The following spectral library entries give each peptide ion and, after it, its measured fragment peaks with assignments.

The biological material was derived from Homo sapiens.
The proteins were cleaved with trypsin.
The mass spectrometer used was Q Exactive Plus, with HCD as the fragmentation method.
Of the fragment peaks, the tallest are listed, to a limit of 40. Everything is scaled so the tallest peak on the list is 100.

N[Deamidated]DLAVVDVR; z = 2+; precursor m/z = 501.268
110.071 6
120.081 32
129.102 14
130.086 4
136.076 10
143.117 4 int. AV-CO
147.113 6
157.133 5 int. LA-CO
158.092 5 y1-NH3
171.113 4 int. AV
175.119 19 y1
185.055 11
185.128 6 int. LA
199.180 11
201.123 4 int. DL-CO
203.066 10 a2
219.149 8
229.117 3 int. DL
231.061 25 b2
257.160 5 y2-NH3
274.187 100 y2
283.145 4
298.140 4
316.150 7 a3
344.145 27 b3
363.831 7
369.177 4
372.187 3 y3-NH3
389.212 7 y3
415.181 10 b4
423.834 11
482.837 4
488.282 18 y4
587.350 40 y5
658.387 48 y6
692.329 4
753.378 3
754.379 5
771.470 9 y7
775.418 9
Confidence: 0.98

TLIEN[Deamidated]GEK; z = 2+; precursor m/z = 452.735
101.071 7
102.055 9 imm(E)
104.053 6
110.071 13
129.102 38 y1-H2O
130.086 20 y1-NH3
131.081 24
147.113 35 y1
159.076 11
167.081 32
175.119 18
185.092 19
187.144 57 a2
215.085 6
215.139 16 b2
221.103 20
233.095 16
242.186 5
243.079 11
243.637 13
249.098 37
260.196 33
267.108 22
274.187 100
313.667 6
333.177 11 y3
375.225 9
378.165 11
389.214 6
412.160 15
430.170 10
448.203 19 y4
486.267 40
515.225 6
559.235 6 y5-H2O
577.246 9 y5
626.238 9
637.355 8
644.340 28
690.329 19 y6
Confidence: 0.98